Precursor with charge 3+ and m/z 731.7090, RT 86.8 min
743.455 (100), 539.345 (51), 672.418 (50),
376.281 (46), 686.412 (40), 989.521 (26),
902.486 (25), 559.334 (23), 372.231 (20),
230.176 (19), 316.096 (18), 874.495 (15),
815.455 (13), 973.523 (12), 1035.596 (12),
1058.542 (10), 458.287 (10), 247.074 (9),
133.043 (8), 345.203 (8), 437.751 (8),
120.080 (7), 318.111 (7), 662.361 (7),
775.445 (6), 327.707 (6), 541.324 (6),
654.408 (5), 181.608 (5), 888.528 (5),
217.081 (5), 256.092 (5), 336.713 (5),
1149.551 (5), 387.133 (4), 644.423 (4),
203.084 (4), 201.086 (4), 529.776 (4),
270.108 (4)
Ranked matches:
1. [TMT6plex]-DITLAMDC[Carbamidomethyl]AASEFYK[TMT6plex] | 0.99
Calculated mass: 2192.0899 Da | Precursor error: +6.9 ppm | Bond coverage: 14 of 14 | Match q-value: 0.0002 | Species: Escherichia coli | Precursor neutral mass: 2192.105 Da | Order not fixed by the main ion series: none
Labelled peaks:
F immonium	120.080
C(cam) immonium	133.043
int(AM)	203.084
int(SE)	217.081
int(MD)	247.074
int(AMD)	318.111
b1	345.203
y1	376.281
b2	458.287
y2	539.345
b3-H2O	541.324
b3	559.334
a4	644.423
b4-H2O	654.408
b4	672.418
y3	686.412
b5	743.455
y4	815.455
b6	874.495
y5	902.486
y6	973.523
b7	989.521
b8	1149.551

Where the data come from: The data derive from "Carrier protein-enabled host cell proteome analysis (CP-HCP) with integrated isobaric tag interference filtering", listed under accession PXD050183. The sample material stems from Escherichia coli. The sample: strain: DH5-alpha; material: cell lysate digest; medium: LB broth. The sample was digested using trypsin. Acquisition: HCD on Orbitrap Fusion.